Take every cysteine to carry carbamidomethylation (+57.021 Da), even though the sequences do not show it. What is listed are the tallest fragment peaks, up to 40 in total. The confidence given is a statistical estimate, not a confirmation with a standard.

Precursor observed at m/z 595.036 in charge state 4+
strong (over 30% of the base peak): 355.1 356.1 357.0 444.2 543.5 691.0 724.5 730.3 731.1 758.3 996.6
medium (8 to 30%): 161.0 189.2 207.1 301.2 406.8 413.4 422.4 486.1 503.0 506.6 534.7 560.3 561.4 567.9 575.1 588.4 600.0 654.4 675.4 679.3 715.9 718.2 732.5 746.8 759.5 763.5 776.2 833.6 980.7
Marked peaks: 413.4 (y3), 560.3 (y4), 675.4 (y5), 732.5 (y6), 833.6 (y7), 534.7 (y9²⁺), 980.7 (y18²⁺), 654.4 (y18³⁺), 189.2 (b2), 996.6 (y8 or b10)
Sequence: TSTQASHPSVKADAYTGDFTHR
Conf.: 0.99
Not ruled out: none in contention
PTMs: none | Calculated mass: 2376.1095 Da | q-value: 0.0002 | Residues whose order the peaks leave open: T1-S2, T3-Q4, A5-D13, A14-Y15, T20-R22

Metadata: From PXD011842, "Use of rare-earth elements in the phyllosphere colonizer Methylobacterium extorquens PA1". Organism of origin: Methylorubrum extorquens PA1. Sample conditions: strain: PA1; material: bacterial cells. Cleaved with trypsin. Measured on Orbitrap Fusion (HCD). Fragment tolerance: 0.5 m/z.